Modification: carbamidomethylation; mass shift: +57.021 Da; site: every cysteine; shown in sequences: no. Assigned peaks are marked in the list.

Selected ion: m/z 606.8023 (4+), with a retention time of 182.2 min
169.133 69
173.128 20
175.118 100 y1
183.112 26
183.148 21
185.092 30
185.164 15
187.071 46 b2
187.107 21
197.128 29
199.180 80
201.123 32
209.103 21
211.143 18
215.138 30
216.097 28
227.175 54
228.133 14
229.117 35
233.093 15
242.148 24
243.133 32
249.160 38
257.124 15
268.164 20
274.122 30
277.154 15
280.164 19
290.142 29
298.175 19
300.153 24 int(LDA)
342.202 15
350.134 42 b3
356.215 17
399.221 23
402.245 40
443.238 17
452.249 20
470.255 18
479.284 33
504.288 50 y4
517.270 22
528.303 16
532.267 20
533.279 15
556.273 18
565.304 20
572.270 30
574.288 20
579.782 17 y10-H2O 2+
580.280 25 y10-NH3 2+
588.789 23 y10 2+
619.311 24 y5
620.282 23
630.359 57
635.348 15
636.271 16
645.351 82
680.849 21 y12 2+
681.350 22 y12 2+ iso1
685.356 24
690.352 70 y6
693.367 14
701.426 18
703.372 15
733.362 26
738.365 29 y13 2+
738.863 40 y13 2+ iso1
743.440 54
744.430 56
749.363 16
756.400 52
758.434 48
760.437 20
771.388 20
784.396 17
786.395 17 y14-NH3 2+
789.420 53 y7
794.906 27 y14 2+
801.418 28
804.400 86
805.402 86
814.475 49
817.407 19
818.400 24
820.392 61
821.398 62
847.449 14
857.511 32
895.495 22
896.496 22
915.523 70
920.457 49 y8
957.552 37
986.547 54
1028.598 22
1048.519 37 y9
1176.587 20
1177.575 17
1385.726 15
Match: GEYLSASQLDALQQMVADSNKR (near certain)
Molecular formula: C101H166N30O37S
Calculated monoisotopic mass: 2423.1751 Da
Share of listed intensity explained: 23%
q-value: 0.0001
Observed mass: 2423.180 Da
Order not fixed by the main ion series: G1-E2, L4-Q8, A11-L12, S19-K21

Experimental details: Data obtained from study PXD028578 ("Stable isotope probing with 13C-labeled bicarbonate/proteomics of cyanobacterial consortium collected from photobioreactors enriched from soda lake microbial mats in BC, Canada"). Cell pellets lysed in SDT buffer with bead beating and heating; FASP tryptic digestion; nanoLC on 50 cm PepMap C18 column, 260 min gradient, Q Exactive Plus Orbitrap; 13C/12C of peptides by Calis-p. Recorded for this sample: organism: cyanobacterial consortium (Candidatus Phormidium alkaliphilum with heterotrophic bacteria); material: cell pellet; treatment: 13C-bicarbonate (2% 13C); setting: stirred photobioreactor, 16:8 h light:dark. Cleaved with trypsin. Fragmented using HCD.